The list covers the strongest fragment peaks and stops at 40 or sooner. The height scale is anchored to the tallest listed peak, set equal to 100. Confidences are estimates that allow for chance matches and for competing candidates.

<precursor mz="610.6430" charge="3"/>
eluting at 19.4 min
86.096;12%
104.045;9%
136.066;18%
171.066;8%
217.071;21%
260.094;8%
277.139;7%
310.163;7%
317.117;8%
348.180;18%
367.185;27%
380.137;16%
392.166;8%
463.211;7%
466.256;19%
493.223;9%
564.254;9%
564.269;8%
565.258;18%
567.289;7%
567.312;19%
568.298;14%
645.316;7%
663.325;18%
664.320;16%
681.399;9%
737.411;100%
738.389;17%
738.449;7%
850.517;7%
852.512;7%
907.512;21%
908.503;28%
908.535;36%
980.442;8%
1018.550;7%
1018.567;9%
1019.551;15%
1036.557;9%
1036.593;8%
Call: TDYLAVMQ(+0.98)GLGLTVGYK
Match confidence: tentative
Also possible: TDYLAVMQGLGLTVGYK at M+1 [tentative]
Either deamidation, or the instrument picked a heavier isotope.
Ion assignments, taking the likeliest candidate: 737.41 y7, 367.19 y3, 217.07 b2, 907.51 y9, 466.26 y4, 567.31 y5, 663.33 b6, 380.14 b3, 664.32 b6 isotope, 1019.55 y10-NH3, 86.10 imm(L/I), 493.22 b4, 1036.56 y10, 564.27 b5, 980.44 b9, 850.52 y8, 463.21 int. DYLA, 645.32 b6-H2O, 1018.55 y10-H2O, 310.16 y2

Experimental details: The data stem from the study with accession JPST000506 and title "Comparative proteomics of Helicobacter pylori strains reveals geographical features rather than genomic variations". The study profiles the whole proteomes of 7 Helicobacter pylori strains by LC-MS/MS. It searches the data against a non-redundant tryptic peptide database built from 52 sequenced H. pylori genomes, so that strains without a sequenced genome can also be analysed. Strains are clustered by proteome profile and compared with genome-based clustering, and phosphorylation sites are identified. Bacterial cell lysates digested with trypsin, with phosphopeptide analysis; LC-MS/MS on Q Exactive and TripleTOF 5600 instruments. Conditions of this sample: organism: Helicobacter pylori. Proteins were digested with trypsin.